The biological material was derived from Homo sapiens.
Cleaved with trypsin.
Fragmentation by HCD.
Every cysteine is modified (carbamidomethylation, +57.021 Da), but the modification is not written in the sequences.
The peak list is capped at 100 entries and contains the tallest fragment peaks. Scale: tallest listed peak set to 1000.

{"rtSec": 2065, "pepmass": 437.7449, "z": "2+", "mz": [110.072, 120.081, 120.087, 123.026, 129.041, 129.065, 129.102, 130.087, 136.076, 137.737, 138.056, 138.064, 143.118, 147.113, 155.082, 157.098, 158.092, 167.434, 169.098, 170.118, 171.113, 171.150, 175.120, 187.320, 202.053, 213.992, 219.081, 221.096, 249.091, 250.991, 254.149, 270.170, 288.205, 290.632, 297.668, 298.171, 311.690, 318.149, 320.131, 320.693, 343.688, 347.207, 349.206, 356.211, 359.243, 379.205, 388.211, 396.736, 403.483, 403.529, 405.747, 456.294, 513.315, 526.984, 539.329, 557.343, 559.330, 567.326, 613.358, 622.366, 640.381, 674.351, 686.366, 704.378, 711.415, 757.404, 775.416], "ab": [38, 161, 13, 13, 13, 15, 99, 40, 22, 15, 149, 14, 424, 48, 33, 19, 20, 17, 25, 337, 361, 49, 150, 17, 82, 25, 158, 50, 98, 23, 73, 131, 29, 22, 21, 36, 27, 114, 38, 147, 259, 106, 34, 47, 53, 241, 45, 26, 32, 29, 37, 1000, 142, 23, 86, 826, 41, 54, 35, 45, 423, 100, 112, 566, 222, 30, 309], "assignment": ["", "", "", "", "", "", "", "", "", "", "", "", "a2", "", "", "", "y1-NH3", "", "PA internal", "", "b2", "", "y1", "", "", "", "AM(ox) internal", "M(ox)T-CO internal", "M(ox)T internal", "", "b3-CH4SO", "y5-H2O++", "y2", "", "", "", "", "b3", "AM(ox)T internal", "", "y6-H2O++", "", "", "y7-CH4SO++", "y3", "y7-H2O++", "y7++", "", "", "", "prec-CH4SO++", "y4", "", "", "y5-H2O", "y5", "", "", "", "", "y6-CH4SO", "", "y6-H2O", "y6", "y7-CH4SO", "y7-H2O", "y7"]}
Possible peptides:
1. VAM(ox)TPALR, very strong, 99%
Modifications: oxidation on M3 | Formula: C37H67N11O11S | Taxon: Homo sapiens | Precursor neutral mass: 873.475 Da | Residues whose order the peaks leave open: none